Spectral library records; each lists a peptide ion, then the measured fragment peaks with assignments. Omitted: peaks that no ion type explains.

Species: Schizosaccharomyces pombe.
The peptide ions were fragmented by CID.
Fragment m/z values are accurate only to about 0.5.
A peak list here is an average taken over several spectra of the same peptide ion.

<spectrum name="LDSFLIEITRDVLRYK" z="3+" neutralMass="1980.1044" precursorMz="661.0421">
<m_z>229.1 445.3 446.3 525.7 576.4 579.3 580.4 582.7 585.2 703.7 760.2 793.5 794.6 833.8 877.3 918.1 925.7 934.9</m_z>
<relInt>2 4 1 3 3 19 2 11 12 64 46 3 1 27 100 2 6 28</relInt>
<assignment>"b2" "b4-18" "b4-18 M+1" "y8^2" "b5" "y4" "y4 M+1" "y9^2" "y14^3" "y11^2" "y12^2" "y6" "y6 M+1" "y13^2" "y14^2" "b15^2" "y15-18^2" "y15^2"</assignment>
</spectrum>
Assignment confidence: confident

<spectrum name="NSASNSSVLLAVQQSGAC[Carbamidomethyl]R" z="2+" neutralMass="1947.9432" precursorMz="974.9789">
<m_z>463.3 550.3 660.4 661.4 678.4 679.3 729.3 789.4 806.4 807.4 842.4 843.5 905.4 906.5 955.5 956.6 1027.6 1028.6 1044.5 1089.6 1090.5 1125.5 1126.6 1127.6 1143.6 1144.6 1202.6 1203.7 1271.6 1272.4 1301.7 1388.8 1399.6 1400.6 1469.7 1475.7 1486.8 1487.8 1774.9 1776.0</m_z>
<relInt>23 34 7 9 27 9 9 18 100 19 10 16 84 17 22 55 20 7 18 45 14 18 22 8 34 11 56 15 11 7 9 7 16 7 7 8 17 11 10 8</relInt>
<assignment>"y4" "y5" "y6-18" "y6-17" "y6" "y6 M+1" "b8-18" "y7-17" "y7" "y7 M+1" "b9-18" "b9-17" "y8" "y8 M+1" "b10-18" "b10-17" "b11-17" "b11-17 M+1" "b11" "y10" "y10 M+1" "b12-18" "b12-17" "b12-17 M+1" "b12" "b12 M+1" "y11" "y11 M+1" "b13" "b13 M+1" "y12" "y13" "b14" "b14 M+1" "b15-17" "y14" "b15" "b15 M+1" "b18" "b18 M+1"</assignment>
</spectrum>
Assignment confidence: confident

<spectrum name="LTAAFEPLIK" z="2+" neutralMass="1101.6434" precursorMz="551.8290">
<m_z>187.0 197.1 215.1 268.1 329.2 357.2 470.4 486.2 504.3 581.4 599.4 600.3 615.4 746.4 747.4 817.6 818.6 888.4 889.4 956.5 957.6</m_z>
<relInt>7 6 13 15 7 17 28 12 6 7 36 8 7 97 21 45 12 100 25 16 7</relInt>
<assignment>"a2" "b2-18" "b2" "b3-18" "a4" "b4" "y4" "b5-18" "b5" "y5-18" "y5" "y5 M+1" "b6-18" "y6" "y6 M+1" "y7" "y7 M+1" "y8" "y8 M+1" "b9" "b9 M+1"</assignment>
</spectrum>
Assignment confidence: confident